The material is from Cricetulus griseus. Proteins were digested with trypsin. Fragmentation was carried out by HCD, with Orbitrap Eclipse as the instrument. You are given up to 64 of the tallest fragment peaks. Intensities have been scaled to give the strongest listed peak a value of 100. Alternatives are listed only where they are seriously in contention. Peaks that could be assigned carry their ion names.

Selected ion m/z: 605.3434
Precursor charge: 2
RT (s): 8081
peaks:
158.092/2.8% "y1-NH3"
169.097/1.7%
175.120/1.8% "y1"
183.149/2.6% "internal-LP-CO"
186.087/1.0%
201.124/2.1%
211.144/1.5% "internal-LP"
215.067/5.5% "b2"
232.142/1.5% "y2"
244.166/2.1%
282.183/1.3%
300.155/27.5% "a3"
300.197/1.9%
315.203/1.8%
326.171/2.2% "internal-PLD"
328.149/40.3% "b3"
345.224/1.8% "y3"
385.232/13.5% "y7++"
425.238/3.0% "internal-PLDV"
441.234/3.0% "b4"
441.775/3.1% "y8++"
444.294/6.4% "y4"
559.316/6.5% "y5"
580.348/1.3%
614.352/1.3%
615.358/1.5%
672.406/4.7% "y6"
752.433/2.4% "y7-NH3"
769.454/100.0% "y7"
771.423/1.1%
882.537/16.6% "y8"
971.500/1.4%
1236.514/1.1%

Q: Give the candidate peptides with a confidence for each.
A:
- [+42.0106]-GDILPLDVIGR | 0.99
Probable second peptide in the scan: NAPAIIFIDELDAIAPK, 3+, precursor 604.33. Ions: b2 at 186.09, y2 at 244.17, y3 at 315.20, b6 at 580.35, y6 at 614.35, y9 at 971.50